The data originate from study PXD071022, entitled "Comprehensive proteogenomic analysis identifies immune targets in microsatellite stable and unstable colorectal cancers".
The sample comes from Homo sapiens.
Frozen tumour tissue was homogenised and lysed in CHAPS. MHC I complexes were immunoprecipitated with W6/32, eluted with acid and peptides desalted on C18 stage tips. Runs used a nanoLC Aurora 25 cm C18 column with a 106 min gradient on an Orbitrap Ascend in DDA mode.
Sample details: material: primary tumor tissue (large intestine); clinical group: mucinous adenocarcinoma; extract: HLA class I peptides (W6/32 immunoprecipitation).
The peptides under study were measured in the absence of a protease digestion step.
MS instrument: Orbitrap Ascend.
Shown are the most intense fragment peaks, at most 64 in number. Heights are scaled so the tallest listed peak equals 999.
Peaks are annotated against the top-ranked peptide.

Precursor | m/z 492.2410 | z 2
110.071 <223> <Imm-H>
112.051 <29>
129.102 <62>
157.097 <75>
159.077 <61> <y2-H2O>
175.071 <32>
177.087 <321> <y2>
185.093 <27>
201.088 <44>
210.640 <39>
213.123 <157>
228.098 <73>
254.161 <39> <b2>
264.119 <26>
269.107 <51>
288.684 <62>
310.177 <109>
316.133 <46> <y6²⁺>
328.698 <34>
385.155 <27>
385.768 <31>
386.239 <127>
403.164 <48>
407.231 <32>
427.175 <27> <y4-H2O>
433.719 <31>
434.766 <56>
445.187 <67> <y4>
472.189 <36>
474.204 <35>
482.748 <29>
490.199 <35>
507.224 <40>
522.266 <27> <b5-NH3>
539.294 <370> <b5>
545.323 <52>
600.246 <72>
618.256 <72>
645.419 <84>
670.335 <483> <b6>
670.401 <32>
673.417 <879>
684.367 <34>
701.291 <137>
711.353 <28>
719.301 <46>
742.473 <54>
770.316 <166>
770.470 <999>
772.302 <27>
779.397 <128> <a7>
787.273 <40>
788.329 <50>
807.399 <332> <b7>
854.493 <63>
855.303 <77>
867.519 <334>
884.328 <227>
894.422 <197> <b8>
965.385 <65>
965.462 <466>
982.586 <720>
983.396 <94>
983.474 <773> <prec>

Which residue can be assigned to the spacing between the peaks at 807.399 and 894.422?
Between the peaks lies a gap of 87.023, matching serine (S), for which the residue mass is 87.032.

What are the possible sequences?
RPVADMHSA (almost certain)
Another precursor seems to contribute: KPRPPPPPP (2+, m/z 491.80): y2 (213.12); y3 (310.18); y4 (407.23); b6 (673.42); b7 (770.47); y8 (854.49); b8 (867.52)